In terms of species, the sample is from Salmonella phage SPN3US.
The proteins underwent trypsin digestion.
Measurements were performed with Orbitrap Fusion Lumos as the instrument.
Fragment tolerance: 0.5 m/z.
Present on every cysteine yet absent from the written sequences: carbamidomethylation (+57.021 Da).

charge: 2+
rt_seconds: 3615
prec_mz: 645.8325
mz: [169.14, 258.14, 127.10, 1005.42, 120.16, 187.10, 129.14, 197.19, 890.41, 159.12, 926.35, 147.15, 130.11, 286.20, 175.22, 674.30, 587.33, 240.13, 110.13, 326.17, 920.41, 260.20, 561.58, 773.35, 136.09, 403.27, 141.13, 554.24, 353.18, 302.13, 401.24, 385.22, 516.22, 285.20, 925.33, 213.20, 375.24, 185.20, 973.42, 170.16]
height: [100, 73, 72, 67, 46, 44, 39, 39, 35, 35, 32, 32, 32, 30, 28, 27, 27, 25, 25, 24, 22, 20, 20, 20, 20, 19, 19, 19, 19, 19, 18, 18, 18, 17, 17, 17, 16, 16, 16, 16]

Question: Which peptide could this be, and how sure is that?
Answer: VWDSTDALE[+14.0157]LK, 0.90

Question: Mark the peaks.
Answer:
147.15  y1 +K
260.20  y2 +L
403.27  y3 +E[+14.0157]
516.22  y4 +L
587.33  y5 +A
890.41  y8 +STD
1005.42  y9 +D
286.20  b2 +VW
401.24  b3 +D
129.14  y1-H2O
385.22  y3-H2O
258.14  a2
159.12  imm. W

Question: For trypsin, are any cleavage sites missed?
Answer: None present.

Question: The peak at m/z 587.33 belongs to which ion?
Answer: m/z 587.33 corresponds to y5, i.e. the last 5 residues (ALELK), charge 1+.

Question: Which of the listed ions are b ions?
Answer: b2 and b3.

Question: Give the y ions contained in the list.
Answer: y1, y2, y3, y4, y5, y8 and y9.